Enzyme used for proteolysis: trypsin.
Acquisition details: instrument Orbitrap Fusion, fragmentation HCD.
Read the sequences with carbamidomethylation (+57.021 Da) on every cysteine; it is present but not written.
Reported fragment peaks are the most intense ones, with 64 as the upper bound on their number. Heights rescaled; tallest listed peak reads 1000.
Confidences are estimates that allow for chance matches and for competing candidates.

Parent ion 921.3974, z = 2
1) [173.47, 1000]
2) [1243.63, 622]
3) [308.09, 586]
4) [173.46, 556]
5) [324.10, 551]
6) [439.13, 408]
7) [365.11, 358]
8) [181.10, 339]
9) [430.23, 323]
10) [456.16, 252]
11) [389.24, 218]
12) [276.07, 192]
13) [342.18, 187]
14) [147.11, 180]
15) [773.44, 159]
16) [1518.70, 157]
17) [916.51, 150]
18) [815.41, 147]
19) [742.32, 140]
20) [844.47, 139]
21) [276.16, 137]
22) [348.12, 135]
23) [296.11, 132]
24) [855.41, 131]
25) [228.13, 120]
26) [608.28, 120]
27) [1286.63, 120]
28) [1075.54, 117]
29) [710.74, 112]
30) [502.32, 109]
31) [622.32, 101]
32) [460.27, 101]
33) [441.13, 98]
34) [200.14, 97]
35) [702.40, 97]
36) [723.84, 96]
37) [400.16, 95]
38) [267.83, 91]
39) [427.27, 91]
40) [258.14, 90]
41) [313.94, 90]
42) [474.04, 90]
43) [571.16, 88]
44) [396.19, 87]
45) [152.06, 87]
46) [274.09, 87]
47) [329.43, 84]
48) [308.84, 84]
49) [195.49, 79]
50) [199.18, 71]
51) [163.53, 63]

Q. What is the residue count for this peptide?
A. It has 16 residues.

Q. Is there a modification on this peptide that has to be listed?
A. No reportable modification.

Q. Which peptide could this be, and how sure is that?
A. YCDCPACAAAEAILEK
Est. probability: 0.99

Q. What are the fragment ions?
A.
147.11  y1 +K
276.16  y2 +E
389.24  y3 +L
502.32  y4 +I
702.40  y6 +EA
773.44  y7 +A
844.47  y8 +A
1075.54  y10 +CA
1243.63  y12 +PA
622.32  y12 2+
1518.70  y14 +DC
324.10  b2 +YC
439.13  b3 +D
258.14  y2-H2O
296.11  a2
400.16  int PACA

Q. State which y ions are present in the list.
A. y1, y2, y3, y4, y6, y7, y8, y10, y12 and y14.

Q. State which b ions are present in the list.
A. b2 and b3.

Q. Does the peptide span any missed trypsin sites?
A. No missed sites.